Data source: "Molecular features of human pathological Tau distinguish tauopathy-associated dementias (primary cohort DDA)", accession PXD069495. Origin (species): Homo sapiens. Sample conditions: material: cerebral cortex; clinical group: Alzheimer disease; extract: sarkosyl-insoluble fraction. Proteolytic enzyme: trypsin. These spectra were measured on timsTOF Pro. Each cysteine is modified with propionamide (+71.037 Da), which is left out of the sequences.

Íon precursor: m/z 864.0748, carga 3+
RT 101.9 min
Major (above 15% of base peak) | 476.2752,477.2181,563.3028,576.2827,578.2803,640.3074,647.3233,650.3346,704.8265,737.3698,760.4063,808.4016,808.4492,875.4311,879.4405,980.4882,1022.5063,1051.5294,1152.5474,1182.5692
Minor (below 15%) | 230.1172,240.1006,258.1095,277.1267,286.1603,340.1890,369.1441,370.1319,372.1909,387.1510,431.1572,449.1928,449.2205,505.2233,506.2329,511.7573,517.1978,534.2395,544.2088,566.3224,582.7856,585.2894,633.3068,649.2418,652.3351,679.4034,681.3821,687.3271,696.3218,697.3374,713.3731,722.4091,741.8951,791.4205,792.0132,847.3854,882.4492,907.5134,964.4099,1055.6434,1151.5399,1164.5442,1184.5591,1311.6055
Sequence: (+26)-LCYVALDFEQEMATAASSSSLEK
Conf.: 90%
Lower-ranked matches: none found
Mods: an acetaldehyde adduct on the N-terminus; Precursor mass error: +1.8 ppm; Share of listed intensity explained: 72%
Assigned peaks: b4 = 576.28, b7 = 875.43, y8 = 808.40, y9 = 879.44, b5 = 647.32, y11 = 1051.53, y10 = 980.49, y7 = 737.37, b6 = 760.41, b3 = 477.22, y6 = 650.33, y12 = 1182.57, y4 = 476.28, b8 = 1022.51, y5 = 563.30, b9 13C = 1152.55, int EQ = 258.11, y13 = 1311.61, int EQE = 387.15, b9 = 1151.54, a3 = 449.22, y6-NH3 = 633.31, y12-H2O = 1164.54, a2 = 286.16, y12-H2O^2 = 582.79